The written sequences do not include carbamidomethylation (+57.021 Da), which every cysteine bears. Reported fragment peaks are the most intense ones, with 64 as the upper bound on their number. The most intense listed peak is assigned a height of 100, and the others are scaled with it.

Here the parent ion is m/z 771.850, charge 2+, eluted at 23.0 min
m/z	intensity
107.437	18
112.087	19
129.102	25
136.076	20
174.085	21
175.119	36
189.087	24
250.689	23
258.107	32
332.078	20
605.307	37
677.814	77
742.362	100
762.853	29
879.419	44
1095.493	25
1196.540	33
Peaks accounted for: 175.119 -> y(1)+ +R | 605.307 -> y(5)+ | 742.362 -> y(6)+ +H | 879.419 -> y(7)+ +H | 1095.493 -> y(9)+ +DT | 1196.540 -> y(10)+ +T | 677.814 -> y(12)++ +SA | 189.087 -> b(2)+ +ST | 258.107 -> b(3)-H2O+ | 762.853 -> prec-H2O++ | 112.087 -> imm. R-NH3
Likeliest peptide: STSATDTHHVEMAR [99%]
PTMs: none | Formula: C61H99N21O24S | Theoretical neutral mass: 1541.6893 Da | Intensity explained: 78% | Cleavages seen: 7 of 13 | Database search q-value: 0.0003 | Protein's organism: Homo sapiens | Measured neutral mass: 1541.685 Da | Order not fixed by the main ion series: S1-T2, S3-A4, D6-T7, V10-A13

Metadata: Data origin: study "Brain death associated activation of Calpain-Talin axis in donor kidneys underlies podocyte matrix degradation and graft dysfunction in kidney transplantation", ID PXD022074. The analysed material came from Homo sapiens. Conditions of this sample: run type: fraction series; material: kidney cortex biopsy, pooled; fraction: gel slice 15. Digestion enzyme: trypsin. The data come from Q Exactive HF.